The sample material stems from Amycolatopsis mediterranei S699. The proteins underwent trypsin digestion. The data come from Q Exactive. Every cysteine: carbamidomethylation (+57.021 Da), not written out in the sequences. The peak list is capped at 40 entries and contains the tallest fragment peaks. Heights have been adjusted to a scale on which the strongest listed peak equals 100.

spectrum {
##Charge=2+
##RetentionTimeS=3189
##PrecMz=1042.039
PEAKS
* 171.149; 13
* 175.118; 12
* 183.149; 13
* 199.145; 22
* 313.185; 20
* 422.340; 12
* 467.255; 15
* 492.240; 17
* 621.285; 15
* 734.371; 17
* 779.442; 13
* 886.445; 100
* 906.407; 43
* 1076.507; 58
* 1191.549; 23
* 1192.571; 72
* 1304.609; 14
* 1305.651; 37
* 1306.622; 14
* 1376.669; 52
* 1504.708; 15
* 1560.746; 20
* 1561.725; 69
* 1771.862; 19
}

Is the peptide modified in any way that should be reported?
No, nothing to report.

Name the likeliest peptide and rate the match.
  VVNPLGQAIDGLGDIETTDR (99%)

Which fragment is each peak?
171.15 → a2
175.12 → y1
199.15 → b2
313.19 → b3
492.24 → y4
621.29 → y5
734.37 → y6
779.44 → b8
906.41 → y8
1076.51 → y10
1191.55 → y11
1304.61 → y12
1560.75 → y15

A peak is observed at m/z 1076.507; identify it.
The ion observed at m/z 1076.507 is y10. It represents the last 10 residues (GLGDIETTDR), charge 1+.

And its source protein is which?
ATP synthase subunit alpha (atpA, A0A9R0P570), residues 110 to 129.

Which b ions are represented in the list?
b2, b3 and b8.